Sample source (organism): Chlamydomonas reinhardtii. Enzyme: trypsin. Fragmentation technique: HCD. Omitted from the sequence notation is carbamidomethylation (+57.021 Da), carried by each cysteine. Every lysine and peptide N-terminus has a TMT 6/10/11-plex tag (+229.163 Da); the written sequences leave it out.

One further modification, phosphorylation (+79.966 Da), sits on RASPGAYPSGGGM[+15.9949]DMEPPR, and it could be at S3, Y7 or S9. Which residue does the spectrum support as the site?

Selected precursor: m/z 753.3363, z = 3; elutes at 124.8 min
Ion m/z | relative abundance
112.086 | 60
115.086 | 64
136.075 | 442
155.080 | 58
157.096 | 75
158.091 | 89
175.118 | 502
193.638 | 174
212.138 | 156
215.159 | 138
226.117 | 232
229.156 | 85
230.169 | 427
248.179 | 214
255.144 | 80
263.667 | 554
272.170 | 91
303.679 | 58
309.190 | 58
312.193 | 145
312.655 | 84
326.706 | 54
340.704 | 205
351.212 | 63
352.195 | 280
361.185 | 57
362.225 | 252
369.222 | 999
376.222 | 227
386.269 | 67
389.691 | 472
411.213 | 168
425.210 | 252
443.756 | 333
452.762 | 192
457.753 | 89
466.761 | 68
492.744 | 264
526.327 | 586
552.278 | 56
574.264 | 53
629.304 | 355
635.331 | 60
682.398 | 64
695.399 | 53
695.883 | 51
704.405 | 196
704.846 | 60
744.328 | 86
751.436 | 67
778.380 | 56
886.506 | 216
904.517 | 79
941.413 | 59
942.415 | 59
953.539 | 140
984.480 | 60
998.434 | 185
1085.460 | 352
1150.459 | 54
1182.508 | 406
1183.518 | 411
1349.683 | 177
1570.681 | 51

Looking at b3^2 at 312.655, b5^2 at 389.691 and b6^2 at 425.210, the match is with S3, not with Y7. Fits S3, not S9: b3^2 at 312.655, b5^2 at 389.691 and b6^2 at 425.210. S3 carries the modification: RAS[+79.9663]PGAYPSGGGM[+15.9949]DMEPPR.

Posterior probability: 99%
Annotated peaks: 112.086: imm. R-NH3, 136.075: imm. Y, 155.080: internal PG, 158.091: y1-NH3, 175.118: y1, 193.638: b1^2, 226.117: internal PGA, 229.156: b2^2, 230.169: tag ion, 255.144: y2-NH3, 263.667: b3-H3PO4^2, 272.170: y2, 312.193: b4-H3PO4^2, 312.655: b3^2, 340.704: b5-H3PO4^2, 351.212: y3-H2O, 352.195: y3-NH3, 361.185: b4^2, 369.222: y3, 376.222: b6-H3PO4^2, 386.269: b1, 389.691: b5^2, 425.210: b6^2, 457.753: b7-H3PO4^2, 526.327: b3-H3PO4, 629.304: y5, 635.331: b12-H3PO4^2, 744.328: y6, 751.436: b6-H3PO4, 778.380: b5, 941.413: y9-CH4SO, 942.415: y9-CH4SO 13C, 998.434: y10-CH4SO, 1085.460: y11-CH4SO, 1182.508: y12-CH4SO, 1183.518: y12-CH4SO 13C, 1570.681: y16-CH4SO